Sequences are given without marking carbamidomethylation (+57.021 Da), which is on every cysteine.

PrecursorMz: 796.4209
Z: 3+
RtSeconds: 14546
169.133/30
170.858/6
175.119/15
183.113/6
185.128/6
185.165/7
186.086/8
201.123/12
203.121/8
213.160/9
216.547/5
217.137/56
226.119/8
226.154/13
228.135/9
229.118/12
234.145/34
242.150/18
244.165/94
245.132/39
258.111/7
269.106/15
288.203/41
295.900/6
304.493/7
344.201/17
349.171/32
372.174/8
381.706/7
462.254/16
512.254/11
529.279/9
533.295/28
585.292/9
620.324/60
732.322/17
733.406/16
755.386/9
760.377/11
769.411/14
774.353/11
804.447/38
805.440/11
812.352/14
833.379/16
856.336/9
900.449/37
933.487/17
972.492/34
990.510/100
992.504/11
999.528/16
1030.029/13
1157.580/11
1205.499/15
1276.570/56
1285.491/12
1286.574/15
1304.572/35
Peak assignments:
234.145 → y2
349.171 → y3
462.254 → y4
533.295 → y5
620.324 → y6
733.406 → y7
804.447 → y8
933.487 → y9
990.510 → y10
245.132 → b2
344.201 → b3
529.279 → b5
900.449 → b8
999.528 → b9
972.492 → y10-H2O
512.254 → b5-NH3
217.137 → a2
183.113 → int LS-H2O
185.128 → int AL
185.165 → int VL-CO
186.086 → int AN
201.123 → int LS
213.160 → int VL
228.135 → int NI
229.118 → int EV
242.150 → int LQ
258.111 → int GEA
372.174 → int IEE
Ranked matches:
1) IMVANIEEVLQR[Deamidated]GEALSALDSK - 60%
2) IMVANIEEVLQ[Deamidated]RGEALSALDSK - 30%
3) IMVANIEEVLQRGEALSALDSK selected as M+1 - 5%
Protein's organism: Homo sapiens

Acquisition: The sample was sourced from Homo sapiens. Recorded for this sample: material: colon mucosa biopsy (sigmoid); clinical group: healthy control; method: nanoLC C18, Q Exactive Plus, positive DDA, label-free. The proteins were cleaved with trypsin. Spectra were acquired by HCD fragmentation.